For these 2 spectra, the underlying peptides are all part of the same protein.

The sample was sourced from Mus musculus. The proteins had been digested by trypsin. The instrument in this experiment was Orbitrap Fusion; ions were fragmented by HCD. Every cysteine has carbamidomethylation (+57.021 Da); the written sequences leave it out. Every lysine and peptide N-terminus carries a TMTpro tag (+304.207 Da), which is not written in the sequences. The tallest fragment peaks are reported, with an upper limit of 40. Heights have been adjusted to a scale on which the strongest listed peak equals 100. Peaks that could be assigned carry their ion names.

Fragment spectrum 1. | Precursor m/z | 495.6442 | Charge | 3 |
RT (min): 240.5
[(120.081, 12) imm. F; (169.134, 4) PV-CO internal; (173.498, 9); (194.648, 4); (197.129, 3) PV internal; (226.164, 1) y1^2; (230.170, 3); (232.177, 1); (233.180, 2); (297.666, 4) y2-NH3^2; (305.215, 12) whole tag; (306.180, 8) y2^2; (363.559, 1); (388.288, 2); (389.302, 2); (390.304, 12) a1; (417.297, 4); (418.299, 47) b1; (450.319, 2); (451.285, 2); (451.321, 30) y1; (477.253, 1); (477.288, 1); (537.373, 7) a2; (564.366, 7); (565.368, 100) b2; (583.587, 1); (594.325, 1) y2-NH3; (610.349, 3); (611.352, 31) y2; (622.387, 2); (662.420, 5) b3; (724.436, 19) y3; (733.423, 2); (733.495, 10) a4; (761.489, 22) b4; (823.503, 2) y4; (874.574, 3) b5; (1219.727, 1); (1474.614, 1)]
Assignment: IFPVLCK
Assignment confidence: 99%

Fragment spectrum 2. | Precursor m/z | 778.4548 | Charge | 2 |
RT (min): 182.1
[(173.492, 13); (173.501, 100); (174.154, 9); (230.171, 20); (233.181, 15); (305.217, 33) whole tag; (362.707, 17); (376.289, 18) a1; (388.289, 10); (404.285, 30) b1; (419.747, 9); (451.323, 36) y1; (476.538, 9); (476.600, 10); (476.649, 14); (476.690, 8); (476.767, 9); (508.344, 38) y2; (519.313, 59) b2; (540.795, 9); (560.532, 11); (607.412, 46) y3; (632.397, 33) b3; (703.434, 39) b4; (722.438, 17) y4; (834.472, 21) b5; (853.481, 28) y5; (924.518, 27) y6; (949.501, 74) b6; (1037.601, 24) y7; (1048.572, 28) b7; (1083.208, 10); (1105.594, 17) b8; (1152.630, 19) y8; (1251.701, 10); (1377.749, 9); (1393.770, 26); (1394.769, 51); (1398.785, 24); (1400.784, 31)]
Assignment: VN[Deamidated]LAMDVGK
Assignment confidence: 99%

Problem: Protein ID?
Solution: Pyruvate kinase PKM (Pkm, P52480).

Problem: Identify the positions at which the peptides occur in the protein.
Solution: IFPVLCK (469-475), VNLAMDVGK (490-498).

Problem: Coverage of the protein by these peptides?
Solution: 16 of 531 residues (3%).